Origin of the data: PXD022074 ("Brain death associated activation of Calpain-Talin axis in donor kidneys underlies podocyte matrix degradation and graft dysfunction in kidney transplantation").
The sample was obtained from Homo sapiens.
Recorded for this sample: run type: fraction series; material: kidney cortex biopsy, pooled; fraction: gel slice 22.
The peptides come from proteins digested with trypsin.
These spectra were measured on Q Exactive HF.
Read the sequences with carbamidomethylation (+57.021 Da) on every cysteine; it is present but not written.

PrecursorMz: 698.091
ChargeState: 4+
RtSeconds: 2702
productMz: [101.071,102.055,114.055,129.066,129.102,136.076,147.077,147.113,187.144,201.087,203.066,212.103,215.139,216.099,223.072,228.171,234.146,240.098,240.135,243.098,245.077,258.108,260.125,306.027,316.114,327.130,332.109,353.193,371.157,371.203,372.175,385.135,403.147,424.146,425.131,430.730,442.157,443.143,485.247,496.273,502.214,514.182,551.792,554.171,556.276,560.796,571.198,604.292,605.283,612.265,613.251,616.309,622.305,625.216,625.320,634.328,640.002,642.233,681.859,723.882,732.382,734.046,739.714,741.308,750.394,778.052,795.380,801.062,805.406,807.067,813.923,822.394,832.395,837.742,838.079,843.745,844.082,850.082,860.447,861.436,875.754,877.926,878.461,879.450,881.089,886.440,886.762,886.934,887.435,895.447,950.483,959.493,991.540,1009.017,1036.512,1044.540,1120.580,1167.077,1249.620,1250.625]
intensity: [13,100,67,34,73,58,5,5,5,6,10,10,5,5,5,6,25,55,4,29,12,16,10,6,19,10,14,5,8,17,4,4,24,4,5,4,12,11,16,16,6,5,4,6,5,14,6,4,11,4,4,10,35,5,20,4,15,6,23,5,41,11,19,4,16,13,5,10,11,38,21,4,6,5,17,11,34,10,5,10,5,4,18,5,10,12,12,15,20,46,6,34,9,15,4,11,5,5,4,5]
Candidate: [Acetyl]-AEQSDEAVKYYTLEEIQKHNHSK
How sure: high
Elemental formula: C121H185N33O43; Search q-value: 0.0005; Source protein: Cytochrome b5 (CYB5A, P00167); Location: 2-24; Organism: Homo sapiens; Neutral mass: 2788.335 Da; Stretches of unproven order: none
Peaks accounted for:
mz,ion
102.06,immonium E
129.10,y1-H2O
114.06,b1
136.08,immonium Y
240.10,internal-EQ-H2O
895.45,y14^2
732.38,y12^2
807.07,b20^3
622.31,y5
959.49,y15^2
243.10,b2
234.15,y2
403.15,internal-SDEA
681.86,y11^2
813.92,y13^2
625.32,y10^2
887.44,y14-NH3^2 isotope
316.11,internal-DEA
739.71,y18^3
878.46,y7
371.20,y3
258.11,internal-EQ
485.25,y4
750.39,y6
496.27,y8^2
1009.02,y16^2
640.00,y15^3
886.93,y14-NH3^2
560.80,y9^2
332.11,internal-SDE
778.05,y19^3
101.07,immonium Q
886.44,y14-H2O^2
245.08,internal-DE
805.41,y13-NH3^2
605.28,y5-NH3
1044.54,y17^2
616.31,y10-H2O^2
203.07,internal-SD
861.44,y7-NH3
991.54,y8
371.16,b3
950.48,y15-H2O^2
201.09,internal-EA
228.17,internal-VK
187.14,internal-TL-CO
1120.58,y9
860.45,y7-H2O
215.14,internal-TL
723.88,y12-NH3^2
1250.63,y10 isotope
216.10,internal-QS
353.19,y3-H2O
147.11,y1
556.28,internal-KYYT
1249.62,y10
551.79,y9-H2O^2
604.29,y5-H2O
372.18,internal-LEE
430.73,y7-H2O^2